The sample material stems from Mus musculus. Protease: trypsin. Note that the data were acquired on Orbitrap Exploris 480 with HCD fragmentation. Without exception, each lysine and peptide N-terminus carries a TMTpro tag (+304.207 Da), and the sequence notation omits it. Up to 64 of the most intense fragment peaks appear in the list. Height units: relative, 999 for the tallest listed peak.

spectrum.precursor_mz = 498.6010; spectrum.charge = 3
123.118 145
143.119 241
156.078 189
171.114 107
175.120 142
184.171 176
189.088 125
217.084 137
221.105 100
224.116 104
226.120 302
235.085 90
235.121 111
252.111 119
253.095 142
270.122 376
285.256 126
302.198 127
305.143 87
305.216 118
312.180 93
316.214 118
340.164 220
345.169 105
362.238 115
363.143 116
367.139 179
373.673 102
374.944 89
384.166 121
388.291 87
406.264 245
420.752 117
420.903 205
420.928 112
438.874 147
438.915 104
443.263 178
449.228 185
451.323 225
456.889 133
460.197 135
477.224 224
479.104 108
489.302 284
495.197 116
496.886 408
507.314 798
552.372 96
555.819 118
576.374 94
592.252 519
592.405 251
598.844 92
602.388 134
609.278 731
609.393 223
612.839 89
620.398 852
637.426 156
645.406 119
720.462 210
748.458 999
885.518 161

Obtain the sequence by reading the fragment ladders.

Since the precursor at m/z 498.6010 has charge 3+, its neutral mass is 1492.781 Da.

Take water plus a proton (19.018) as the start and read the y series from the C-terminus:
y2 270.122: +251.104 = a gap (could be H + N, in either order)
y3 384.166: +114.044 = N
y5 609.278: +225.112 = a gap (could be P + Q, in either order)
Taking the last y ion from MH+ leaves 884.51 = residues not identified by this step

b ladder (N-terminus first), start = proton (1.007):
b1 406.264: +405.257 = T with the terminal +304.21
b2 507.314: +101.050 = T
b3 620.398: +113.084 = L/I
b4 748.458: +128.060 = Q
b5 885.518: +137.060 = H

Reading, N- to C-terminus: TTLQH[gap 225.112]N[gap 251.104] (unresolved stretches are given as masses). Each L may be isoleucine.

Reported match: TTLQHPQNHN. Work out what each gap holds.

PQ accounts for the 225.112 gap (calc. 225.111).
HN accounts for the 251.104 gap (calc. 251.102).
The peptide's calculated mass is 1492.771 Da.

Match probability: 99%
Assignments: 748.458 [b4]; 620.398 [b3]; 507.314 [b2]; 609.278 [y5]; 592.252 [y5-17]; 270.122 [y2]; 226.120 [PQ internal]; 489.302 [b2-18]; 592.405 [a3]; 406.264 [b1]; 477.224 [HPQN internal]; 340.164 [PQN internal]; 720.462 [a4]; 367.139 [y3-17]; 443.263 [b5^2]; 885.518 [b5]; 253.095 [y2-17]; 602.388 [b3-18]; 384.166 [y3]; 252.111 [y2-18]; 305.216 [intact tag]; 555.819 [b7^2]; 495.197 [y4-17]; 235.121 [HP internal]; 373.673 [y6^2]; 612.839 [b8^2]; 305.143 [y5^2]